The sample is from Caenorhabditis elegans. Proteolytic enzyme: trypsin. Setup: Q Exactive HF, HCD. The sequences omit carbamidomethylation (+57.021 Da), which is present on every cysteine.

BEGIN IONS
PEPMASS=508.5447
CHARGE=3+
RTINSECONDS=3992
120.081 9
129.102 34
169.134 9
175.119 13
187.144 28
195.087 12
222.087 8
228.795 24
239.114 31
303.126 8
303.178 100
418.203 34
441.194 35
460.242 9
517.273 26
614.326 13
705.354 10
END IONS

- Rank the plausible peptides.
  THM[+15.9949]DELS[+79.9663]PVDQR
Posterior probability: 0.99
Not ruled out: none close

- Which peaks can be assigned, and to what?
  y1+ at 175.12; b2+ at 239.11; y2+ at 303.18; y3+ at 418.20; y4+ at 517.27; y5+ at 614.33

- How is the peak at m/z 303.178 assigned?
  m/z 303.178 = y2+; the last 2 residues (QR), charge 1+.

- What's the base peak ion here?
  At m/z 303.178: y2+, corresponding to the last 2 residues (QR), charge 1+.